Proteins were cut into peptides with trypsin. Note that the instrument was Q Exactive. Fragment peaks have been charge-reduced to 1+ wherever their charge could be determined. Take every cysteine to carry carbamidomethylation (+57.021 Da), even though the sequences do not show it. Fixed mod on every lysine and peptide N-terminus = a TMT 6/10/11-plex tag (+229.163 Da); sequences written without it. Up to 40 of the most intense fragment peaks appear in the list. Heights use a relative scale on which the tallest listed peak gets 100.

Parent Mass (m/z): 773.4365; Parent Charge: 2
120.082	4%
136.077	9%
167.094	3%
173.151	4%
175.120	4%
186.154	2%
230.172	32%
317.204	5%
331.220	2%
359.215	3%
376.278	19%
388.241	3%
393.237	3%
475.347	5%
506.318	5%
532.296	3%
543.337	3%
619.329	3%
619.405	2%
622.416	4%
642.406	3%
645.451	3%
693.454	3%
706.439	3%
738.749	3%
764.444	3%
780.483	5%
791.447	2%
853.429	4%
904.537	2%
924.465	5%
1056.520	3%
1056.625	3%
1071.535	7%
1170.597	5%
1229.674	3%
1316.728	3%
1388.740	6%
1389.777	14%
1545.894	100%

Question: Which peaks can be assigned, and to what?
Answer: y1 (376.278) | y2 (475.347) | y3 (622.416) | y4 (693.454) | y5 (780.483) | y10 (1229.674) | b1 (317.204) | b2 (388.241) | b4 (532.296) | b5 (619.329) | b7 (853.429) | b8 (924.465) | b9 (1071.535) | b10 (1170.597) | F immonium (120.082) | tag ion (230.172)

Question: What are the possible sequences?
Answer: SAGSSFSAFVK
How sure: 99%

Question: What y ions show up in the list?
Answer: y1, y2, y3, y4, y5 and y10.

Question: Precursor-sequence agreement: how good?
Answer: Compared with the calculated m/z (773.4375), the error amounts to -1.3 ppm.